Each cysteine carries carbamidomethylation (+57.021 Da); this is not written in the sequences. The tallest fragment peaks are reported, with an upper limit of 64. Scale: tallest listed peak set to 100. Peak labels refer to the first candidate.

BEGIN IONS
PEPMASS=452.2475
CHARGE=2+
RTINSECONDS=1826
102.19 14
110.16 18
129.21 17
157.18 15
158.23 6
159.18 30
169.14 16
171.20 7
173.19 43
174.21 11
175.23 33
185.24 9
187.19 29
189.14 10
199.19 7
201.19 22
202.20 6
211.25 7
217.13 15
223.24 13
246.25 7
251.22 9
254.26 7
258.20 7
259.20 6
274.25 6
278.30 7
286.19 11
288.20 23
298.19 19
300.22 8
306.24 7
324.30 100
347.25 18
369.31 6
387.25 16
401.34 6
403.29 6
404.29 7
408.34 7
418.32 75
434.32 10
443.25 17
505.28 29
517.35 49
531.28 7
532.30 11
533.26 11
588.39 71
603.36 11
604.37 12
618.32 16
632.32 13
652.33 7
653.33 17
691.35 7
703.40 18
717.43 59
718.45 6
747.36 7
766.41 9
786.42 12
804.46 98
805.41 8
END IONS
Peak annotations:
* 157.18 = y1-H2O
* 159.18 = a2
* 169.14 = b2-H2O
* 175.23 = y1
* 187.19 = b2
* 246.25 = y2
* 288.20 = a3
* 298.19 = b3-H2O
* 347.25 = y3
* 369.31 = b4-H2O
* 387.25 = b4
* 401.34 = y4-NH3
* 418.32 = y4
* 443.25 = p-H2O^2
* 517.35 = y5
* 588.39 = y6
* 717.43 = y7
* 718.45 = y7+i
* 786.42 = y8-H2O
* 804.46 = y8
* 805.41 = y8+i
Candidate peptides:
1. VSEAVATAR (99%)
Modifications: none | Molecular formula: C37H66N12O14 | Intensity explained: 51% | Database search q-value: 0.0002 | Source protein: Uncharacterized protein (SPN3US_0246, G5DEY9) | Species: Salmonella phage | Measured neutral mass: 902.480 Da | Residues whose order the peaks leave open: none

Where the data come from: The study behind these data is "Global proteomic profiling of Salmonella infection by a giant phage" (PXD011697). Derived from Salmonella phage SPN3US. Recorded for this sample: material: cells; medium: M9CA medium with glucose. Proteins were subjected to digestion with trypsin. MS instrument: Orbitrap Fusion Lumos. MS2 resolution: low (0.5 m/z tolerance).